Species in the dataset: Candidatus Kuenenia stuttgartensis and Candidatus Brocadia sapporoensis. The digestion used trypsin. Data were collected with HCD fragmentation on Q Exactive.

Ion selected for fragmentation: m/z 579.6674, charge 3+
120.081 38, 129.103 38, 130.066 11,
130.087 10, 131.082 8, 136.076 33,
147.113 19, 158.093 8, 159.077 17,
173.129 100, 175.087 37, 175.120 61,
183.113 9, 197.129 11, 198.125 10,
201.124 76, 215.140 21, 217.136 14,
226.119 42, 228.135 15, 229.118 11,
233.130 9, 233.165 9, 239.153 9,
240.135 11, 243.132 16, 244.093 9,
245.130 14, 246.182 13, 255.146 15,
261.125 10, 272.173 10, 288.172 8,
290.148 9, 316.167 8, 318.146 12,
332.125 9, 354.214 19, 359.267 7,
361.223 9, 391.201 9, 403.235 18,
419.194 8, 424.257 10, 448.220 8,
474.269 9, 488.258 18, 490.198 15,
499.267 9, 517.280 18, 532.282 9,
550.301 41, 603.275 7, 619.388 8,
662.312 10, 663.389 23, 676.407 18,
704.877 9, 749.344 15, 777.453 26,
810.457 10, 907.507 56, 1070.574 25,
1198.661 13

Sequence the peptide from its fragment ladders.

A neutral mass of 1735.980 Da follows from the precursor at m/z 579.6674 with charge 3+.

The y series is read from the C-terminus and starts from water plus a proton (19.018):
y1 175.120: +156.102 = R
y2 290.148: +115.028 = D
y3 403.235: +113.087 = L/I
y4 550.301: +147.066 = F
y5 663.389: +113.088 = L/I
y6 810.457: +147.068 = F
y7 907.507: +97.050 = P
y8 1070.574: +163.067 = Y
y9 1198.661: +128.087 = K
Between the last y ion and the whole peptide (MH+): 538.33 = an unresolved gap

What the steps support is (538.33 Da)KYPFLFLDR; they leave the rest open. L stands for leucine or isoleucine, which have the same mass.

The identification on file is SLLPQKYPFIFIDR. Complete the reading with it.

538.33 = SLLPQ (calculated 538.311)
Peptide mass: 1735.966 Da (calculated).

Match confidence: very strong
Assignments: 120.081 immonium F | 136.076 immonium Y | 158.093 y1-NH3 | 173.129 a2 | 175.120 y1 | 183.113 b2-H2O | 198.125 int. PQ-CO | 201.124 b2 | 217.136 int. PF-CO | 226.119 int. PQ | 229.118 int. ID | 233.130 int. YP-CO | 245.130 int. PF | 261.125 int. YP | 290.148 y2 | 354.214 int. PQK | 403.235 y3 | 517.280 int. PQKY | 550.301 y4 | 663.389 y5 | 810.457 y6 | 907.507 y7 | 1070.574 y8 | 1198.661 y9